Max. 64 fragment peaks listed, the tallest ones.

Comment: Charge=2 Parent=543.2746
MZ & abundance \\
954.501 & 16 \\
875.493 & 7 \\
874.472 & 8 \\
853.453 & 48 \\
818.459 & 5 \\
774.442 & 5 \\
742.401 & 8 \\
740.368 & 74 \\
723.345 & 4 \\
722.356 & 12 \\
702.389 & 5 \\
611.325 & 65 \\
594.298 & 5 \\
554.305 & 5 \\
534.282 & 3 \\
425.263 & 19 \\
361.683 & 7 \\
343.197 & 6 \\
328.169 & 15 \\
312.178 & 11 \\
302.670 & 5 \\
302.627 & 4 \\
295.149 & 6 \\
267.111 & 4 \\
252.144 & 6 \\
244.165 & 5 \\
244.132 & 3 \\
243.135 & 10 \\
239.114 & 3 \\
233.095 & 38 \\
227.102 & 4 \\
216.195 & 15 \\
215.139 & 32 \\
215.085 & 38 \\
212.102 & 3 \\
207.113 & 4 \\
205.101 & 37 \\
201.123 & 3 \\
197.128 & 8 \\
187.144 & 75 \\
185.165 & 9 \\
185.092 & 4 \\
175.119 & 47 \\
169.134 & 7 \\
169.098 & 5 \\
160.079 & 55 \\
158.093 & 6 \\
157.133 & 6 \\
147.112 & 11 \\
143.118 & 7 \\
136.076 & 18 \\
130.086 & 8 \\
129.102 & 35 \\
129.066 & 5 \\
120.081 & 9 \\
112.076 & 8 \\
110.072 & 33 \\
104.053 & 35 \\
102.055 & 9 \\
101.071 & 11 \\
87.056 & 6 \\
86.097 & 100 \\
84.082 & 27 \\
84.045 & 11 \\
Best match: MTIEGEIHR (secure)
Modified residues: none; Molecular formula: C45H76N14O15S; Calculated monoisotopic mass: 1084.5335 Da; Mass error: +1.0 ppm; Intensity explained: 69%; Bond coverage: 8 of 8; Taxon: Echinococcus multilocularis; Measured neutral mass: 1084.535 Da
Assigned peaks: 84.045 imm. E-H2O, 86.097 imm. L/I, 102.055 imm. E, 104.053 imm. M, 110.072 imm. H, 158.093 y(1)-NH3, 175.119 y(1), 187.144 int. TI-CO, 197.128 int. TI-H2O, 205.101 a(2), 215.085 b(2)-H2O, 215.139 int. TI, 233.095 b(2), 243.135 int. IE, 295.149 y(2)-NH3, 312.178 y(2), 328.169 b(3)-H2O, 361.683 y(6)-H2O 2+, 425.263 y(3), 554.305 y(4), 594.298 y(5)-NH3, 611.325 y(5), 722.356 y(6)-H2O, 723.345 y(6)-NH3, 740.368 y(6), 853.453 y(7), 954.501 y(8)

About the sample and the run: Species of origin: Echinococcus multilocularis. The study characterises the proteome of in vitro grown Echinococcus multilocularis metacestodes, comparing vesicle tissue, vesicle fluid and conditioned culture medium, plus vesicle fluid from infected mice, and uses targeted proteomics to follow uptake of HA-tagged antigen B subunits. Conditions of this sample: material: metacestode vesicle tissue; method: nanoLC C18, Q Exactive, data-dependent label-free. Digestion of the proteins employed trypsin. Note that fragmentation was by HCD.